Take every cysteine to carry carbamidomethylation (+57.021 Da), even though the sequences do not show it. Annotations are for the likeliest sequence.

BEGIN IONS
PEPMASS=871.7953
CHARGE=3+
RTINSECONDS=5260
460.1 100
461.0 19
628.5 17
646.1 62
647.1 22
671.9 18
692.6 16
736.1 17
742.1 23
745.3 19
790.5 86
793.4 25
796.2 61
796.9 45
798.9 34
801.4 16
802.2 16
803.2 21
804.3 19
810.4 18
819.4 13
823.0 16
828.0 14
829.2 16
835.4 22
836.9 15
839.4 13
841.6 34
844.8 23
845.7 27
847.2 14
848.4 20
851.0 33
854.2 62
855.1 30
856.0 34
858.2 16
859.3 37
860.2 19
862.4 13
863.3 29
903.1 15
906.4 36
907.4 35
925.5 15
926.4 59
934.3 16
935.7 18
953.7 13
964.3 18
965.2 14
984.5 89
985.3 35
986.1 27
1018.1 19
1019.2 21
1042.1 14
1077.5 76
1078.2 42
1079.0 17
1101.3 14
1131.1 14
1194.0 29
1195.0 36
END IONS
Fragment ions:
  460.1 y4
  461.0 y4+i
  646.1 y5
  647.1 y5+i
  742.1 b15^2
  745.3 y6
  802.2 y7
  856.0 b17^2
  906.4 b18^2
  984.5 b20^2
  1077.5 b21^2
  1194.0 y23^2
Match: LLPTSTSEGDVIIGVLDTGVWPESK, probability 0.90
Chemical formula: C117H189N27O40 | Precursor error: +2.1 ppm | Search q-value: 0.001

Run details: The protease here was trypsin. Fragmentation mode: CID. The fragment scans are low resolution (about ±0.5 m/z).